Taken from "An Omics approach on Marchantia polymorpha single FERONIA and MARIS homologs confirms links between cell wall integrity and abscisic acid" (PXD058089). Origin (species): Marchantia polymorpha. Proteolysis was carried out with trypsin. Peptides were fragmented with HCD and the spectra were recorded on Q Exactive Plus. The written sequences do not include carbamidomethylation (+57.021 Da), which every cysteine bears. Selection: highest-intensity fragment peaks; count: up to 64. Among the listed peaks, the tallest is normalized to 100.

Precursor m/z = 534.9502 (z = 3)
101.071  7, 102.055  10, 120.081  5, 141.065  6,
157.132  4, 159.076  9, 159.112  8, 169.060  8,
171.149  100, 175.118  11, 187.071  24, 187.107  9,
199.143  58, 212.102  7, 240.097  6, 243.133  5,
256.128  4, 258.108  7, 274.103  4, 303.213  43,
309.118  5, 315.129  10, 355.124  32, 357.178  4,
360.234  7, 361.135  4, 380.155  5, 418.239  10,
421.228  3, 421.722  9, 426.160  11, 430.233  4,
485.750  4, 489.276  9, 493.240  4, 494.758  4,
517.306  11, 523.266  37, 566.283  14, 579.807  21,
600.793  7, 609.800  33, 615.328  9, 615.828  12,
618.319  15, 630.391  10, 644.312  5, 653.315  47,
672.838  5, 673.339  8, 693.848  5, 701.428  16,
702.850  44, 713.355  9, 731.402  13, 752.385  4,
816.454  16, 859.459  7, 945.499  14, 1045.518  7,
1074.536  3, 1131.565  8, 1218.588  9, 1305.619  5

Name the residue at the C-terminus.
Arginine, written R.

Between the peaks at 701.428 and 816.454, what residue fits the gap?
Difference 115.026, in line with aspartate (D) (residue mass 115.027).

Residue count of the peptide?
It has 15 residues.

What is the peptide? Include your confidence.
* VVVSSGEEDALVDKR: 99%

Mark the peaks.
| m/z | ion |
|---|---|
| 102.055 | imm E |
| 159.112 | int. VS-CO |
| 171.149 | a2 |
| 175.118 | y1 |
| 187.107 | int. VS |
| 199.143 | b2 |
| 274.103 | int. SGE |
| 303.213 | y2 |
| 361.135 | int. SSGE |
| 418.239 | y3 |
| 517.306 | y4 |
| 566.283 | y10^2 |
| 600.793 | y11-H2O^2 |
| 609.800 | y11^2 |
| 630.391 | y5 |
| 644.312 | y12-H2O^2 |
| 653.315 | y12^2 |
| 693.848 | y13-H2O^2 |
| 701.428 | y6 |
| 702.850 | y13^2 |
| 752.385 | y14^2 |
| 816.454 | y7 |
| 945.499 | y8 |
| 1074.536 | y9 |
| 1131.565 | y10 |
| 1218.588 | y11 |
| 1305.619 | y12 |
Apparently also in the isolation window: EGADALGEQLEEGRK, 3+, precursor 534.60. Ions: b2 187.071, b3 258.108, y3 360.234, y4 489.276, y5 618.319, y6 731.402, y7 859.459, y9 1045.518